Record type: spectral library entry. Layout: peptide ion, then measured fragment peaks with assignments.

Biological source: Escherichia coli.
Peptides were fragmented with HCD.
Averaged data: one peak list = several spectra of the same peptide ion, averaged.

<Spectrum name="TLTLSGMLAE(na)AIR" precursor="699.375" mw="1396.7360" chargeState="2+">
<data>
<p mz="101.071" intensity="6"/>
<p mz="102.055" intensity="5"/>
<p mz="110.071" intensity="9"/>
<p mz="112.087" intensity="9" annotation="immonium R-17"/>
<p mz="115.087" intensity="5"/>
<p mz="116.071" intensity="6"/>
<p mz="120.081" intensity="14"/>
<p mz="129.102" intensity="12"/>
<p mz="130.087" intensity="7"/>
<p mz="136.076" intensity="7"/>
<p mz="143.118" intensity="11"/>
<p mz="147.113" intensity="10"/>
<p mz="155.082" intensity="5"/>
<p mz="157.134" intensity="6"/>
<p mz="158.093" intensity="13" annotation="y1-17"/>
<p mz="169.133" intensity="6"/>
<p mz="171.113" intensity="7"/>
<p mz="173.129" intensity="24" annotation="internal LS-28"/>
<p mz="175.119" intensity="100" annotation="y1"/>
<p mz="187.144" intensity="71" annotation="a2"/>
<p mz="197.129" intensity="5" annotation="b2-18"/>
<p mz="201.124" intensity="10" annotation="internal LS"/>
<p mz="215.139" intensity="30" annotation="b2"/>
<p mz="271.177" intensity="6" annotation="y2-17"/>
<p mz="272.160" intensity="7"/>
<p mz="288.203" intensity="6" annotation="y2"/>
<p mz="298.177" intensity="7" annotation="b3-18"/>
<p mz="316.188" intensity="9" annotation="b3"/>
<p mz="359.240" intensity="24" annotation="y3"/>
<p mz="470.273" intensity="23"/>
<p mz="504.251" intensity="5"/>
<p mz="592.310" intensity="5" annotation="y11^2"/>
<p mz="613.812" intensity="5"/>
<p mz="617.336" intensity="5"/>
<p mz="622.821" intensity="11"/>
<p mz="631.333" intensity="14"/>
<p mz="640.339" intensity="22" annotation="y12-17^2"/>
<p mz="648.852" intensity="8" annotation="y12^2"/>
<p mz="655.347" intensity="6"/>
<p mz="668.357" intensity="6"/>
<p mz="677.363" intensity="58" annotation="y6-17"/>
<p mz="684.366" intensity="4"/>
<p mz="690.371" intensity="13" annotation="prec-18^2"/>
<p mz="693.360" intensity="12"/>
<p mz="822.420" intensity="5"/>
<p mz="865.425" intensity="7" annotation="y8-17"/>
<p mz="882.459" intensity="4"/>
<p mz="909.448" intensity="10"/>
<p mz="952.453" intensity="19" annotation="y9-17"/>
<p mz="967.489" intensity="5"/>
<p mz="995.473" intensity="7"/>
<p mz="1011.515" intensity="16" annotation="a10"/>
<p mz="1022.535" intensity="6"/>
<p mz="1039.513" intensity="21" annotation="b10"/>
<p mz="1065.539" intensity="9" annotation="y10-17"/>
<p mz="1082.556" intensity="12" annotation="y10"/>
<p mz="1108.532" intensity="5"/>
<p mz="1110.548" intensity="11" annotation="b11"/>
<p mz="1123.577" intensity="11"/>
<p mz="1151.617" intensity="7"/>
<p mz="1166.584" intensity="16" annotation="y11-17"/>
<p mz="1195.637" intensity="29" annotation="a12"/>
<p mz="1223.641" intensity="6" annotation="b12"/>
<p mz="1241.642" intensity="5"/>
</data>
</Spectrum>
Match confidence: 99%

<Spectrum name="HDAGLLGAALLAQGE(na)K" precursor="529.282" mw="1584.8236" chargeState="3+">
<data>
<p mz="101.071" intensity="10" annotation="immonium Q"/>
<p mz="102.055" intensity="12"/>
<p mz="110.071" intensity="100" annotation="immonium H"/>
<p mz="120.081" intensity="43"/>
<p mz="129.102" intensity="40" annotation="y1-18"/>
<p mz="130.066" intensity="7"/>
<p mz="130.087" intensity="34" annotation="y1-17"/>
<p mz="136.076" intensity="20"/>
<p mz="143.118" intensity="19"/>
<p mz="147.113" intensity="36" annotation="y1"/>
<p mz="159.077" intensity="7" annotation="internal DA-28"/>
<p mz="159.092" intensity="8"/>
<p mz="169.134" intensity="11"/>
<p mz="173.129" intensity="8"/>
<p mz="175.119" intensity="26"/>
<p mz="181.109" intensity="8"/>
<p mz="183.076" intensity="12"/>
<p mz="183.114" intensity="7"/>
<p mz="185.165" intensity="21"/>
<p mz="187.072" intensity="10" annotation="internal DA"/>
<p mz="187.108" intensity="10"/>
<p mz="189.088" intensity="7"/>
<p mz="199.182" intensity="8"/>
<p mz="200.141" intensity="8"/>
<p mz="201.124" intensity="12"/>
<p mz="205.097" intensity="7"/>
<p mz="213.161" intensity="8"/>
<p mz="228.134" intensity="11"/>
<p mz="244.092" intensity="12" annotation="internal DAG"/>
<p mz="244.131" intensity="7"/>
<p mz="244.167" intensity="10"/>
<p mz="253.093" intensity="32" annotation="b2"/>
<p mz="261.154" intensity="16"/>
<p mz="299.173" intensity="10"/>
<p mz="329.654" intensity="7"/>
<p mz="341.186" intensity="9"/>
<p mz="363.197" intensity="43"/>
<p mz="381.150" intensity="24" annotation="b4"/>
<p mz="420.710" intensity="25"/>
<p mz="466.243" intensity="26" annotation="a5"/>
<p mz="494.236" intensity="50" annotation="b5"/>
<p mz="497.235" intensity="7"/>
<p mz="498.747" intensity="10"/>
<p mz="504.259" intensity="9"/>
<p mz="519.752" intensity="11"/>
<p mz="539.244" intensity="12"/>
<p mz="554.251" intensity="12" annotation="y5"/>
<p mz="575.330" intensity="10"/>
<p mz="603.326" intensity="16"/>
<p mz="652.333" intensity="10"/>
<p mz="664.342" intensity="16" annotation="b7"/>
<p mz="667.338" intensity="28" annotation="y6"/>
<p mz="734.358" intensity="10"/>
<p mz="735.374" intensity="7" annotation="b8"/>
<p mz="752.388" intensity="11"/>
<p mz="780.418" intensity="15" annotation="y7"/>
<p mz="839.436" intensity="11"/>
<p mz="851.448" intensity="30" annotation="y8"/>
<p mz="867.444" intensity="10"/>
<p mz="908.482" intensity="7"/>
<p mz="922.511" intensity="11" annotation="y9"/>
<p mz="979.517" intensity="36" annotation="y10"/>
<p mz="980.539" intensity="11"/>
<p mz="1092.603" intensity="8" annotation="y11"/>
</data>
</Spectrum>
Match confidence: 99%

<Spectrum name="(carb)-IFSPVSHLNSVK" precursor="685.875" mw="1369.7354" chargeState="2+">
<data>
<p mz="101.072" intensity="9"/>
<p mz="102.056" intensity="9"/>
<p mz="110.072" intensity="21" annotation="immonium H"/>
<p mz="120.082" intensity="85" annotation="immonium F"/>
<p mz="129.103" intensity="100" annotation="a1"/>
<p mz="130.087" intensity="13" annotation="y1-17"/>
<p mz="136.076" intensity="25"/>
<p mz="143.119" intensity="14"/>
<p mz="147.114" intensity="26" annotation="y1"/>
<p mz="157.098" intensity="61" annotation="b1"/>
<p mz="159.092" intensity="7"/>
<p mz="159.114" intensity="23"/>
<p mz="169.135" intensity="16" annotation="internal PV-28"/>
<p mz="171.114" intensity="8"/>
<p mz="175.120" intensity="19"/>
<p mz="183.150" intensity="12"/>
<p mz="185.166" intensity="18"/>
<p mz="197.129" intensity="11" annotation="internal PV"/>
<p mz="200.140" intensity="8" annotation="internal LN-28"/>
<p mz="207.114" intensity="12" annotation="internal FS-28"/>
<p mz="211.145" intensity="11"/>
<p mz="213.162" intensity="15"/>
<p mz="215.140" intensity="10"/>
<p mz="217.136" intensity="8"/>
<p mz="226.120" intensity="12"/>
<p mz="228.135" intensity="17" annotation="internal LN"/>
<p mz="229.157" intensity="40" annotation="y2-17"/>
<p mz="233.166" intensity="14"/>
<p mz="235.108" intensity="10" annotation="internal FS"/>
<p mz="242.151" intensity="8"/>
<p mz="244.166" intensity="8"/>
<p mz="245.133" intensity="9"/>
<p mz="249.092" intensity="9"/>
<p mz="261.161" intensity="14"/>
<p mz="304.167" intensity="52" annotation="b2"/>
<p mz="313.189" intensity="15"/>
<p mz="326.174" intensity="9"/>
<p mz="360.195" intensity="8"/>
<p mz="426.275" intensity="11"/>
<p mz="447.258" intensity="11" annotation="y4"/>
<p mz="457.257" intensity="11"/>
<p mz="490.782" intensity="61" annotation="y9^2"/>
<p mz="525.293" intensity="7" annotation="y10-18^2"/>
<p mz="527.286" intensity="11"/>
<p mz="534.299" intensity="39" annotation="y10^2"/>
<p mz="560.346" intensity="9" annotation="y5"/>
<p mz="607.832" intensity="9" annotation="y11^2"/>
<p mz="608.326" intensity="8" annotation="y11^2 iso1"/>
<p mz="626.343" intensity="11"/>
<p mz="636.824" intensity="9"/>
<p mz="680.337" intensity="9"/>
<p mz="697.403" intensity="13" annotation="y6"/>
<p mz="784.436" intensity="36" annotation="y7"/>
<p mz="789.406" intensity="19"/>
<p mz="803.421" intensity="9"/>
<p mz="834.453" intensity="8"/>
<p mz="852.486" intensity="10"/>
<p mz="883.502" intensity="11" annotation="y8"/>
<p mz="902.489" intensity="8"/>
<p mz="980.557" intensity="72" annotation="y9"/>
<p mz="1046.507" intensity="17"/>
<p mz="1067.589" intensity="31" annotation="y10"/>
<p mz="1159.595" intensity="9"/>
<p mz="1214.658" intensity="14" annotation="y11"/>
</data>
</Spectrum>
Match confidence: 99%

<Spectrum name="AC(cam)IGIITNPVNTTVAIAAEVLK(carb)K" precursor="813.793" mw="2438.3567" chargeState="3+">
<data>
<p mz="127.087" intensity="9"/>
<p mz="129.102" intensity="16" annotation="y1-18"/>
<p mz="130.086" intensity="19" annotation="y1-17"/>
<p mz="147.113" intensity="24" annotation="y1"/>
<p mz="157.133" intensity="12"/>
<p mz="169.133" intensity="17" annotation="internal PV-28"/>
<p mz="197.128" intensity="13" annotation="internal PV"/>
<p mz="204.080" intensity="16" annotation="a2"/>
<p mz="215.048" intensity="23"/>
<p mz="232.075" intensity="100" annotation="b2"/>
<p mz="254.149" intensity="27"/>
<p mz="272.124" intensity="11" annotation="internal AAE"/>
<p mz="275.207" intensity="19"/>
<p mz="301.186" intensity="11" annotation="y2-17"/>
<p mz="318.213" intensity="32" annotation="y2"/>
<p mz="329.182" intensity="10" annotation="internal ITN"/>
<p mz="331.144" intensity="12" annotation="internal C(cam)IG"/>
<p mz="345.159" intensity="27" annotation="b3"/>
<p mz="388.291" intensity="10"/>
<p mz="394.207" intensity="9"/>
<p mz="402.180" intensity="49" annotation="b4"/>
<p mz="413.223" intensity="12"/>
<p mz="424.256" intensity="14"/>
<p mz="431.298" intensity="21" annotation="y3"/>
<p mz="444.228" intensity="9" annotation="internal C(cam)IGI"/>
<p mz="470.240" intensity="10"/>
<p mz="477.245" intensity="11"/>
<p mz="487.269" intensity="34" annotation="a5"/>
<p mz="495.256" intensity="9"/>
<p mz="515.264" intensity="74" annotation="b5"/>
<p mz="530.367" intensity="17" annotation="y4"/>
<p mz="594.323" intensity="11"/>
<p mz="600.353" intensity="9" annotation="a6"/>
<p mz="628.348" intensity="27" annotation="b6"/>
<p mz="639.349" intensity="9"/>
<p mz="659.409" intensity="17" annotation="y5"/>
<p mz="660.334" intensity="13"/>
<p mz="669.342" intensity="11"/>
<p mz="683.374" intensity="12"/>
<p mz="687.439" intensity="26"/>
<p mz="712.345" intensity="9"/>
<p mz="713.427" intensity="14" annotation="y6-17"/>
<p mz="718.881" intensity="14"/>
<p mz="729.394" intensity="10" annotation="b7"/>
<p mz="730.452" intensity="38" annotation="y6"/>
<p mz="758.477" intensity="32"/>
<p mz="784.456" intensity="22" annotation="y7-17"/>
<p mz="801.484" intensity="54" annotation="y7"/>
<p mz="805.423" intensity="9"/>
<p mz="823.428" intensity="9"/>
<p mz="825.426" intensity="14" annotation="b8-18"/>
<p mz="843.436" intensity="25" annotation="b8"/>
<p mz="871.564" intensity="22"/>
<p mz="897.542" intensity="12" annotation="y8-17"/>
<p mz="914.574" intensity="24" annotation="y8"/>
<p mz="942.597" intensity="36"/>
<p mz="968.579" intensity="19" annotation="y9-17"/>
<p mz="985.602" intensity="42" annotation="y9"/>
<p mz="1041.676" intensity="15"/>
<p mz="1065.552" intensity="16"/>
<p mz="1084.671" intensity="13" annotation="y10"/>
<p mz="1185.720" intensity="9" annotation="y11"/>
<p mz="1357.794" intensity="11"/>
<p mz="1400.798" intensity="9" annotation="y13"/>
</data>
</Spectrum>
Match confidence: 99%

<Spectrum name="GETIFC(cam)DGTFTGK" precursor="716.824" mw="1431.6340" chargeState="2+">
<data>
<p mz="101.071" intensity="25"/>
<p mz="102.055" intensity="34" annotation="immonium E"/>
<p mz="110.071" intensity="27"/>
<p mz="120.081" intensity="81" annotation="immonium F"/>
<p mz="129.102" intensity="100" annotation="y1-18"/>
<p mz="130.086" intensity="32" annotation="y1-17"/>
<p mz="136.076" intensity="44"/>
<p mz="143.118" intensity="17"/>
<p mz="147.113" intensity="60" annotation="y1"/>
<p mz="157.133" intensity="68"/>
<p mz="169.133" intensity="19"/>
<p mz="173.128" intensity="18"/>
<p mz="175.087" intensity="26"/>
<p mz="175.119" intensity="47"/>
<p mz="181.060" intensity="21"/>
<p mz="185.129" intensity="33"/>
<p mz="187.071" intensity="27" annotation="b2"/>
<p mz="187.107" intensity="20" annotation="y2-17"/>
<p mz="187.144" intensity="42"/>
<p mz="197.128" intensity="21"/>
<p mz="199.071" intensity="19"/>
<p mz="213.086" intensity="22"/>
<p mz="214.118" intensity="22"/>
<p mz="215.102" intensity="22"/>
<p mz="215.139" intensity="32"/>
<p mz="216.098" intensity="21"/>
<p mz="227.102" intensity="21"/>
<p mz="243.133" intensity="19"/>
<p mz="244.165" intensity="65"/>
<p mz="255.144" intensity="17"/>
<p mz="270.108" intensity="36" annotation="b3-18"/>
<p mz="272.171" intensity="27"/>
<p mz="288.118" intensity="29" annotation="b3"/>
<p mz="288.203" intensity="20"/>
<p mz="328.186" intensity="31"/>
<p mz="343.208" intensity="18"/>
<p mz="355.198" intensity="18"/>
<p mz="405.192" intensity="17"/>
<p mz="423.227" intensity="20"/>
<p mz="457.250" intensity="23"/>
<p mz="610.315" intensity="19" annotation="y6"/>
<p mz="667.332" intensity="38"/>
<p mz="685.821" intensity="32"/>
<p mz="686.073" intensity="22"/>
<p mz="689.365" intensity="17"/>
<p mz="787.376" intensity="25"/>
<p mz="787.868" intensity="25"/>
<p mz="818.369" intensity="29"/>
<p mz="844.446" intensity="17"/>
<p mz="845.448" intensity="19"/>
<p mz="847.431" intensity="18"/>
<p mz="852.398" intensity="39"/>
<p mz="858.472" intensity="37"/>
<p mz="859.482" intensity="55"/>
<p mz="860.466" intensity="20"/>
<p mz="885.373" intensity="31" annotation="y8"/>
<p mz="908.427" intensity="27"/>
<p mz="908.938" intensity="54"/>
<p mz="952.448" intensity="20"/>
<p mz="992.477" intensity="19"/>
<p mz="992.960" intensity="23"/>
<p mz="1032.454" intensity="36" annotation="y9"/>
<p mz="1094.012" intensity="18"/>
<p mz="1125.548" intensity="21"/>
</data>
</Spectrum>
Match confidence: 99%

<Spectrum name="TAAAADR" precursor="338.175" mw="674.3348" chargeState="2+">
<data>
<p mz="101.071" intensity="11"/>
<p mz="104.053" intensity="40"/>
<p mz="112.087" intensity="9" annotation="immonium R-17"/>
<p mz="113.071" intensity="2"/>
<p mz="115.086" intensity="13"/>
<p mz="116.070" intensity="9"/>
<p mz="119.049" intensity="2"/>
<p mz="127.087" intensity="2"/>
<p mz="129.102" intensity="14"/>
<p mz="130.086" intensity="2"/>
<p mz="130.097" intensity="2"/>
<p mz="136.075" intensity="38"/>
<p mz="140.081" intensity="2"/>
<p mz="143.081" intensity="8"/>
<p mz="145.097" intensity="45" annotation="a2"/>
<p mz="147.112" intensity="2"/>
<p mz="149.074" intensity="11"/>
<p mz="157.108" intensity="6" annotation="y1-18"/>
<p mz="158.092" intensity="24" annotation="y1-17"/>
<p mz="173.091" intensity="18" annotation="b2"/>
<p mz="175.118" intensity="100" annotation="y1"/>
<p mz="181.096" intensity="2"/>
<p mz="206.092" intensity="28"/>
<p mz="214.118" intensity="2" annotation="internal AAA"/>
<p mz="226.081" intensity="2"/>
<p mz="226.118" intensity="2" annotation="b3-18"/>
<p mz="231.131" intensity="2"/>
<p mz="243.079" intensity="4"/>
<p mz="243.108" intensity="2"/>
<p mz="244.128" intensity="3" annotation="b3"/>
<p mz="247.602" intensity="2"/>
<p mz="260.105" intensity="2"/>
<p mz="261.123" intensity="2"/>
<p mz="264.137" intensity="4"/>
<p mz="269.123" intensity="2"/>
<p mz="273.118" intensity="4" annotation="y2-17"/>
<p mz="276.130" intensity="2"/>
<p mz="278.149" intensity="4"/>
<p mz="279.133" intensity="7"/>
<p mz="286.150" intensity="4"/>
<p mz="303.144" intensity="8"/>
<p mz="303.177" intensity="5"/>
<p mz="304.127" intensity="4"/>
<p mz="320.171" intensity="5"/>
<p mz="321.154" intensity="39"/>
<p mz="344.155" intensity="3" annotation="y3-17"/>
<p mz="361.181" intensity="6" annotation="y3"/>
<p mz="377.202" intensity="2"/>
<p mz="383.163" intensity="2"/>
<p mz="400.192" intensity="6"/>
<p mz="417.219" intensity="28"/>
<p mz="432.217" intensity="13" annotation="y4"/>
<p mz="476.268" intensity="2"/>
<p mz="486.229" intensity="2" annotation="y5-17"/>
<p mz="503.255" intensity="35" annotation="y5"/>
<p mz="510.240" intensity="2"/>
<p mz="511.226" intensity="2"/>
<p mz="527.267" intensity="5"/>
<p mz="528.250" intensity="21"/>
<p mz="545.277" intensity="29"/>
<p mz="549.242" intensity="5"/>
<p mz="555.256" intensity="2"/>
<p mz="574.292" intensity="5" annotation="y6"/>
<p mz="582.256" intensity="2"/>
</data>
</Spectrum>
Match confidence: 99%